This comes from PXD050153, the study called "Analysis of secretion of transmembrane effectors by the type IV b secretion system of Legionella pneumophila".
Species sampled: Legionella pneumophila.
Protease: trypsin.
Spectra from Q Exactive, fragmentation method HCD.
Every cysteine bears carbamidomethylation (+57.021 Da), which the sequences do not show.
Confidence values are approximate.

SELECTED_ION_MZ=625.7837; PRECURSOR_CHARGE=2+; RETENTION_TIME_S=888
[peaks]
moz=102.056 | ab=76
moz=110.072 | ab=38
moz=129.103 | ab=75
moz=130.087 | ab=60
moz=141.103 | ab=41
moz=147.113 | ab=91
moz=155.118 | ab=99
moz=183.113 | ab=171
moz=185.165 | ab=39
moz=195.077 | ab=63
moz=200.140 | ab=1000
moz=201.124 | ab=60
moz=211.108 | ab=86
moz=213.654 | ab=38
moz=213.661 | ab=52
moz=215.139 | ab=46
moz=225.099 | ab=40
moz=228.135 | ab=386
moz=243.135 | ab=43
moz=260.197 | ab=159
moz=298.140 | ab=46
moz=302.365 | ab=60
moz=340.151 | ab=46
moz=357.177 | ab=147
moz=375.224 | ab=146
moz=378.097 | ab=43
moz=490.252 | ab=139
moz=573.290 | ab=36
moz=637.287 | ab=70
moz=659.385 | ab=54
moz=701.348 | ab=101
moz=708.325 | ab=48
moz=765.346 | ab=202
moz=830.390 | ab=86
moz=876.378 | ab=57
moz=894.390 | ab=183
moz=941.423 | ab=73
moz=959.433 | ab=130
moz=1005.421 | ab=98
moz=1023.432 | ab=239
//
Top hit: NLEEGAM(+15.99)N(+0.98)DLK
Confidence: almost certain, 99%
Alternatives: none
Mods: oxidation on M7 and deamidation on N8
Elemental formula: C50H83N13O22S
Share of listed intensity explained: 81%
Bonds covered: 9 of 10
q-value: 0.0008
Observed mass: 1249.553 Da
Residues the ladder does not order: N1-L2
Fragment assignments:
| m/z | ion |
|---|---|
| 102.06 | imm E |
| 129.10 | y1-H2O |
| 130.09 | y1-NH3 |
| 147.11 | y1 |
| 200.14 | a2 |
| 211.11 | b2-NH3 |
| 215.14 | internal LE-CO |
| 228.14 | b2 |
| 243.14 | internal LE |
| 260.20 | y2 |
| 340.15 | b3-NH3 |
| 357.18 | b3 |
| 375.22 | y3 |
| 378.10 | internal M(+15.99)N(+0.98)D |
| 490.25 | y4 |
| 573.29 | y5-CH4SO |
| 637.29 | y5 |
| 701.35 | y7-CH4SO |
| 708.33 | y6 |
| 765.35 | y7 |
| 830.39 | y8-CH4SO |
| 876.38 | y8-H2O |
| 894.39 | y8 |
| 959.43 | y9-CH4SO |
| 1005.42 | y9-H2O |
| 1023.43 | y9 |